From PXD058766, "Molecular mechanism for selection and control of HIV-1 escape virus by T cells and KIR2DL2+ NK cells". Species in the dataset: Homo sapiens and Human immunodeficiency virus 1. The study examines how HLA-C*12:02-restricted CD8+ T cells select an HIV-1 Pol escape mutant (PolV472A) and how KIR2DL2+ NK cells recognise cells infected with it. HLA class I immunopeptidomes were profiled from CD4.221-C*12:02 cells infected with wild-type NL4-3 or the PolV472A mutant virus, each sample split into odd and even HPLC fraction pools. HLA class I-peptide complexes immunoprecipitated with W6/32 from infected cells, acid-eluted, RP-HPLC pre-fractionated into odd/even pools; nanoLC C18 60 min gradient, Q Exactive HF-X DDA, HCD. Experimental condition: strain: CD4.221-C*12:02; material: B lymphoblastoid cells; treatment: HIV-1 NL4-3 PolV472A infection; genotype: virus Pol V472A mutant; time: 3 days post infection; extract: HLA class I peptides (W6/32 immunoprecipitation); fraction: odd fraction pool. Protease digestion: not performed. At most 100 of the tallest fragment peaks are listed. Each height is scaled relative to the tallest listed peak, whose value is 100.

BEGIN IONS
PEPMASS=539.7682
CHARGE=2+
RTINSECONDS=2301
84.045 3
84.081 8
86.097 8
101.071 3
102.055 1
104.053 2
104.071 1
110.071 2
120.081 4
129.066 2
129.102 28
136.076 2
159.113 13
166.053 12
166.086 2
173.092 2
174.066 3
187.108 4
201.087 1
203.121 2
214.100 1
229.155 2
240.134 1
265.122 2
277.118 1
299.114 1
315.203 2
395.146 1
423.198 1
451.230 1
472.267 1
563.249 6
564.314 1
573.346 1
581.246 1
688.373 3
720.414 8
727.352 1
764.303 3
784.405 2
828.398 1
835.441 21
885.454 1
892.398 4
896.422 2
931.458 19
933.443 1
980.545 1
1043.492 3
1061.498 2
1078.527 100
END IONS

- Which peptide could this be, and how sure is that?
  GADDRIREF
P(correct): 99%

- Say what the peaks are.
  166.09 [y1], 451.23 [y3], 564.31 [y4], 720.41 [y5], 835.44 [y6], 129.07 [b2], 784.41 [b7], 277.12 [y2-H2O], 933.44 [y7-NH3], 896.42 [b8-NH3], 101.07 [a2], 1078.53 [prec], 84.05 [imm. E-H2O], 86.10 [imm. L/I], 102.06 [imm. E], 120.08 [imm. F]

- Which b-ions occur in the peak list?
  b2 and b7.